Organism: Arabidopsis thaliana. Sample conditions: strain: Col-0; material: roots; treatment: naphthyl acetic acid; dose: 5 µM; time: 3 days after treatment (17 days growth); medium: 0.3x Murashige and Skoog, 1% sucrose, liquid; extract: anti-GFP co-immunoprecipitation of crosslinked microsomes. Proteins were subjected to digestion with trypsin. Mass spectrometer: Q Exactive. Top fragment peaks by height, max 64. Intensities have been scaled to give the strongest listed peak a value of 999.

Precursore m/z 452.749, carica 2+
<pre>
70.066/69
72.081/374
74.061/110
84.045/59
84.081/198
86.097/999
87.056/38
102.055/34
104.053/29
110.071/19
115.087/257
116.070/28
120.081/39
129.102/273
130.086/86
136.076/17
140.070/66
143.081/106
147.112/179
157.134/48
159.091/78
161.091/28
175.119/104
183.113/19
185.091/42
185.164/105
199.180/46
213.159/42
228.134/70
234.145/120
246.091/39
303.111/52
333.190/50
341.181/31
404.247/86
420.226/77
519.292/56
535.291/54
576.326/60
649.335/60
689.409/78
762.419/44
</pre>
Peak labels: 86.10 = L/I immonium | 129.10 = y1-H2O | 115.09 = a2 | 84.08 = K-NH3 immonium | 147.11 = y1 | 234.15 = y2 | 143.08 = b2 | 404.25 = y4 | 130.09 = y1-NH3 | 228.13 = int(LN) | 649.34 = y6 | 535.29 = y5 | 303.11 = int(NMG) | 762.42 = y7 | 246.09 = int(NM) | 87.06 = N immonium | 104.05 = M immonium
Candidates: {"AALNMGISK": 0.99}
Formula: C38H69N11O12S
Monoisotopic mass: 903.4848 Da
Bond coverage: 6 of 8
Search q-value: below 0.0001
Protein: Protein WALLS ARE THIN 1 (WAT1, Q94AP3)
Measured neutral mass: 903.483 Da
Order taken from the database: G6-I7